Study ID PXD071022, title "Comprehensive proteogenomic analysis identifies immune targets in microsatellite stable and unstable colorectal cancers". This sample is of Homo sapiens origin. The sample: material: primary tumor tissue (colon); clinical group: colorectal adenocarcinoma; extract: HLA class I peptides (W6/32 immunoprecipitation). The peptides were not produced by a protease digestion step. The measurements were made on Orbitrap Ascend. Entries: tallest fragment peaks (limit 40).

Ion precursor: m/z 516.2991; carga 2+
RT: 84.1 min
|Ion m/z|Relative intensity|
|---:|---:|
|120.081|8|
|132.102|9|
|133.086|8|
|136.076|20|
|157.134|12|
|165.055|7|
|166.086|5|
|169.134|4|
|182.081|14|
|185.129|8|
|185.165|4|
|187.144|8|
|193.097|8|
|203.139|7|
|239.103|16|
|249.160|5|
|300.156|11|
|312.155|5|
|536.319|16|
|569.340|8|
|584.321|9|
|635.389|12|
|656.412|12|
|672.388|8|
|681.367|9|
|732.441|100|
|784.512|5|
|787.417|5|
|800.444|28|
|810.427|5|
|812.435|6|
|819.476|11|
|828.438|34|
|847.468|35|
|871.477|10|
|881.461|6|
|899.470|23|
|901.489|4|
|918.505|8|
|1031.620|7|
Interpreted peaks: 732.441 y6; 847.468 y7; 536.319 y4; 635.389 y5; 157.134 a2; 300.156 b3; 132.102 y1; 918.505 y8; 185.129 b2; 120.081 immonium F; 312.155 int(DPV)
Putative IDs:
1. LADPVFRTL - confident
Molecular formula: C48H78N12O13
Mass error: +2.4 ppm
Share of listed intensity explained: 43%
Bond coverage: 6 of 8
Protein match: Rho family-interacting cell polarization regulator 2 (RIPOR2, Q9Y4F9)
Position in protein: 853-861
Species: Homo sapiens
Neutral mass: 1030.584 Da